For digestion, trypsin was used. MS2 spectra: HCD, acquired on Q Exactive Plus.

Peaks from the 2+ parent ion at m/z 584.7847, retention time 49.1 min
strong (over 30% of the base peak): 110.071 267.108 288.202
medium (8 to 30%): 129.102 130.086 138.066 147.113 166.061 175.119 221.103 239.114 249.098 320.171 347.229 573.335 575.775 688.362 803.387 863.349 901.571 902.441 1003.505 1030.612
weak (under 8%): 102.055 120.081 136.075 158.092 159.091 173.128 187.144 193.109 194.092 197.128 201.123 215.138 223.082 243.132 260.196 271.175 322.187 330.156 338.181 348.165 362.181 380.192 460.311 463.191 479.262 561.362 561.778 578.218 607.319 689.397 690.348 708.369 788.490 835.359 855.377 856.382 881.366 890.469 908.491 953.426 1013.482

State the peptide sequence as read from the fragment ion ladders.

The precursor ion (m/z 584.7847, charge 2+) has a neutral mass of 1167.555 Da.

y ladder as read from the C-terminus, with water plus a proton (19.018) as the base:
y1 175.119: +156.101 = R
y2 288.202: +113.083 = L/I
y ion 573.335: +285.133 = a gap, perhaps E + R, or V + W
y ion 688.362: +115.027 = D
y ion 803.387: +115.025 = D
y ion 1003.505: +200.118 = a gap, perhaps L/I + S, or T + V
Step from the last y ion to MH+: 165.06 = H with the terminal +27.99

Take a proton (1.007) as the start and read the b series from the N-terminus:
b1 166.061: +165.054 = H with the terminal +27.99
b2 267.108: +101.047 = T
b ion 881.366: +614.258 = a gap (residues unknown)
Gap from the last b ion to MH+ - H2O: 269.19 = a gap, perhaps L/I + R

b 267.108 plus y 803.387 differs from the neutral mass plus two protons by 99.07 = V

Sequence with mass gaps: [Formyl]-HTVDD(285.133 Da)LR. L stands for leucine or isoleucine, which have the same mass.

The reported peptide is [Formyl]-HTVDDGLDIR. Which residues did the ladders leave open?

285.133 Da is GLD, whose residues add up to 285.132.
Total: 1167.552 Da calculated, 1167.555 Da from the precursor.

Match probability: 90%
Fragment annotation:
- imm(H), 110.071
- a1+, 138.066
- y1-NH3+, 158.092
- b1+, 166.061
- int TV-CO, 173.128
- y1+, 175.119
- int TV, 201.123
- a2+, 239.114
- b2-H2O+, 249.098
- b2+, 267.108
- y2-NH3+, 271.175
- y2+, 288.202
- a3+, 338.181
- b3-H2O+, 348.165
- b4-H2O+, 463.191
- y5+, 573.335
- precursor-H2O++, 575.775
- b5-H2O+, 578.218
- y6+, 688.362
- y7+, 803.387
- b8-H2O+, 863.349
- b8+, 881.366
- y9+, 1003.505